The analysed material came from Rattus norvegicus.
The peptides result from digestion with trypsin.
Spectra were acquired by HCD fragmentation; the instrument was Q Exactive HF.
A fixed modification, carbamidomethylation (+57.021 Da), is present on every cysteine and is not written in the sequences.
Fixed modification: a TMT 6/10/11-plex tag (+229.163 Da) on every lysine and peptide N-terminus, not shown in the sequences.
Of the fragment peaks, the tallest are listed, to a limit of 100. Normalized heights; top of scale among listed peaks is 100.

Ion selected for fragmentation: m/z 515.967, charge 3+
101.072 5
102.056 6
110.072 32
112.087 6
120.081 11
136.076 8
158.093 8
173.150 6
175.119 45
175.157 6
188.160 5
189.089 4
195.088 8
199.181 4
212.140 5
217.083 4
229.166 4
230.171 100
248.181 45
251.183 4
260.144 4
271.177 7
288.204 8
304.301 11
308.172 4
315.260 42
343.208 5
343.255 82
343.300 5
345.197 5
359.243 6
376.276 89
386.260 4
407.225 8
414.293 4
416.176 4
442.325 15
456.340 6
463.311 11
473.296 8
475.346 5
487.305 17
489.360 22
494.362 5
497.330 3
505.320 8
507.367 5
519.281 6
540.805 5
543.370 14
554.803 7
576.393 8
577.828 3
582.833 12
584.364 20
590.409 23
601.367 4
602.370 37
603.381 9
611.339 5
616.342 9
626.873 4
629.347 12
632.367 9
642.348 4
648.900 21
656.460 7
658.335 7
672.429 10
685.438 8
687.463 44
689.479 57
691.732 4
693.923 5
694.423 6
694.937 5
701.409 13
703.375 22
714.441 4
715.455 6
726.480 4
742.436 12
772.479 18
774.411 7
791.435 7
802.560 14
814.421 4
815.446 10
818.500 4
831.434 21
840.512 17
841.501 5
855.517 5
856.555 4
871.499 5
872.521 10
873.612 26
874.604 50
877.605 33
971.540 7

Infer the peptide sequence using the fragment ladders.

The precursor has m/z 515.967 and charge 3+, which gives a neutral mass of 1544.879 Da.

y series, reading in from the C-terminus, initial value water plus a proton (19.018):
y1 175.119: +156.101 = R
y2 288.204: +113.085 = L/I
y3 359.243: +71.039 = A
y4 487.305: +128.062 = Q
y5 616.342: +129.037 = E
y6 703.375: +87.033 = S
y7 774.411: +71.036 = A
y8 831.434: +57.023 = G
The whole peptide (MH+) lies 714.45 above the last y ion, matching a gap, left open

b series, reading in from the N-terminus, initial value a proton (1.007):
b1 343.255: +342.248 = L/I with the terminal +229.16
b2 414.293: +71.038 = A
b4 602.370: +188.077 = a gap that fits G + M, or S + T (order open)
b5 715.455: +113.085 = L/I
b6 772.479: +57.024 = G

These steps get as far as LA[188.077 Da]LGASEQALR, leaving the gaps open. L is written for L/I.

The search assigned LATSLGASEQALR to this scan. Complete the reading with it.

TS accounts for the 188.077 gap (calc. 188.080).
The peptide's calculated mass is 1544.873 Da.

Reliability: 99%
Identified fragments:
cleaved tag 230.171
b(1) 343.255
y(1) 175.119
a(5) 687.463
a(1) 315.260
b(4) 602.370
y(6) 703.375
y(8) 831.434
b(4)-H2O 584.364
b(6) 772.479
y(4) 487.305
y(5) 616.342
y(2) 288.204
y(1)-NH3 158.093
y(7) 774.411
y(2)-NH3 271.177
y(3) 359.243
imm. R-NH3 112.087
b(5) 715.455
imm. E 102.056
imm. Q 101.072
b(2) 414.293
int. ASEQ 416.176
b(3)-H2O 497.330